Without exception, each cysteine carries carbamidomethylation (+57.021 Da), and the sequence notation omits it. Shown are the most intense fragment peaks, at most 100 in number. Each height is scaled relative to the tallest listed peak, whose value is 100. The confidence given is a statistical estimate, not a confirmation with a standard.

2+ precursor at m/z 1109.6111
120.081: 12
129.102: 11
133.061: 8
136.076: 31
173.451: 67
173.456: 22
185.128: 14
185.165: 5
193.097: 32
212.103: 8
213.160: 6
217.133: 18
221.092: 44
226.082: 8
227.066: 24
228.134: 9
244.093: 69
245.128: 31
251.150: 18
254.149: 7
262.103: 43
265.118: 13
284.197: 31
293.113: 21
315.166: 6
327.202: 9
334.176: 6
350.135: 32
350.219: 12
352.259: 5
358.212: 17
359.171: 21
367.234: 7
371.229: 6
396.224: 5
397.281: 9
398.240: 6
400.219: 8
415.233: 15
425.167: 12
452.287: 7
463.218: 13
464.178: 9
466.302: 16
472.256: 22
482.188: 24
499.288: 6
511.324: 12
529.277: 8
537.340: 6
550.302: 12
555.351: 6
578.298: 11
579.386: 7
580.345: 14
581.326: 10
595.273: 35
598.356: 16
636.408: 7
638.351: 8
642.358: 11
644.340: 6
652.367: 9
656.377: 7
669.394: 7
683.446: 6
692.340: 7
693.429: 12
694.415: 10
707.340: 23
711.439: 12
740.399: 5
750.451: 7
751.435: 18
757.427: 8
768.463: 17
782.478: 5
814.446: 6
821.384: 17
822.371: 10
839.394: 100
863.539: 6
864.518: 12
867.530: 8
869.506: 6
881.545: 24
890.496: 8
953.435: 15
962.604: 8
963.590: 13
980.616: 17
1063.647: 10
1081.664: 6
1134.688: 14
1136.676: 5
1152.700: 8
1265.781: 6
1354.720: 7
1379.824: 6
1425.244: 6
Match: ALVLNSIGLVTALNPFIGYEN (confidence 99%)
Molecular formula: C103H164N24O30 | Precursor error: +1.4 ppm | Bond coverage: 18 of 20 | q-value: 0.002 | Measured neutral mass: 2217.208 Da | Order taken from the database: A1-L2, P15-F16
Interpreted peaks:
  120.08 immonium F
  133.06 y_1+
  136.08 immonium Y
  185.13 b_2+
  185.17 internal-LV-CO
  193.10 internal-GY-CO
  212.10 internal-NP
  213.16 internal-LV
  217.13 internal-PF-CO
  221.09 internal-GY
  228.13 internal-LN
  244.09 y_2-H2O+
  245.13 internal-PF
  262.10 y_2+
  265.12 internal-YE-CO
  284.20 b_3+
  293.11 internal-YE
  315.17 internal-LNS
  327.20 internal-VLN
  334.18 internal-IGY
  350.14 internal-GYE
  358.21 internal-PFI
  359.17 internal-NPF
  371.23 internal-SIGL
  396.22 internal-ALNP
  397.28 b_4+
  400.22 internal-TALN
  415.23 internal-PFIG
  425.17 y_3+
  463.22 internal-IGYE
  464.18 y_4-H2O+
  472.26 internal-LNPF
  482.19 y_4+
  511.32 b_5+
  578.30 internal-PFIGY
  580.35 b_6-H2O+
  581.33 b_6-NH3+
  595.27 y_5+
  598.36 b_6+
  683.45 a_7+
  693.43 b_7-H2O+
  694.42 b_7-NH3+
  707.34 internal-PFIGYE
  711.44 b_7+
  750.45 b_8-H2O+
  751.44 b_8-NH3+
  768.46 b_8+
  821.38 y_7-H2O+
  822.37 y_7-NH3+
  839.39 y_7+
  863.54 b_9-H2O+
  864.52 b_9-NH3+
  881.55 b_9+
  953.44 y_8+
  962.60 b_10-H2O+
  963.59 b_10-NH3+
  980.62 b_10+
  1063.65 b_11-H2O+
  1081.66 b_11+
  1134.69 b_12-H2O+
  1152.70 b_12+
  1265.78 b_13+
  1379.82 b_14+

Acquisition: Organisms in this study: Sulfurospirillum multivorans and Sulfurospirillum cavolei NBRC 109482. Protease: trypsin. The instrument in this experiment was Orbitrap Fusion; ions were fragmented by HCD.